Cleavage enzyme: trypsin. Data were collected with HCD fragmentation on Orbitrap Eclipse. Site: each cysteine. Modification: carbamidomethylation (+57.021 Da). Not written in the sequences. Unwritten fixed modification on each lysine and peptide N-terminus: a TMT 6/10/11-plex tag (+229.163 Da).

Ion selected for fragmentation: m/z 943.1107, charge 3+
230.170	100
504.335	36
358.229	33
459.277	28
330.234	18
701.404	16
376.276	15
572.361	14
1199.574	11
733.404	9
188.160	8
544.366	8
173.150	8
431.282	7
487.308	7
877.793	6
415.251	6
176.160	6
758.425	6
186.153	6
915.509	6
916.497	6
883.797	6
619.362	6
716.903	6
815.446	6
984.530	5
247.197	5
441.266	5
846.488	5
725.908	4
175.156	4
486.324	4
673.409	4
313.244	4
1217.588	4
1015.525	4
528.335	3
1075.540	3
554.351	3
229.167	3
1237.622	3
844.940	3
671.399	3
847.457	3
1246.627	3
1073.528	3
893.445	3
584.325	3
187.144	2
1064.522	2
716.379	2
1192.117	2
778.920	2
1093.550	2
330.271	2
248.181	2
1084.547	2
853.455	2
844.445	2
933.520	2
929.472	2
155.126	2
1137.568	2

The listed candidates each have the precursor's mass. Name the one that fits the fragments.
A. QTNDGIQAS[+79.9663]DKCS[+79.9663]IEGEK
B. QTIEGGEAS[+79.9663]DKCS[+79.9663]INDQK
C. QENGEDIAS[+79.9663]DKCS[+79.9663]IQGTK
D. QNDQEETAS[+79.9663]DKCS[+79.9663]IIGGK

Pick B, QTIEGGEAS[+79.9663]DKCS[+79.9663]INDQK. Matching b and y ions: 3 for A, 12 for B, 2 for C and 2 for D.

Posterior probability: 99%
Identified fragments: tag ion at 230.170; y2 at 504.335; b1 at 358.229; b2 at 459.277; a1 at 330.234; b4 at 701.404; y1 at 376.276; b3 at 572.361; b10-H3PO4 at 1199.574; y4 at 733.404; a3 at 544.366; a2 at 431.282; y2-NH3 at 487.308; b5 at 758.425; y6-H3PO4 at 915.509; y3 at 619.362; y8-H3PO4^2 at 716.903; b6 at 815.446; b2-H2O at 441.266; y5 at 846.488; y2-H2O at 486.324; a4 at 673.409; b8 at 1015.525; y7-H3PO4 at 1075.540; b3-H2O at 554.351; y4-NH3 at 716.379; b11-H3PO4^2 at 778.920; b9-H3PO4 at 1084.547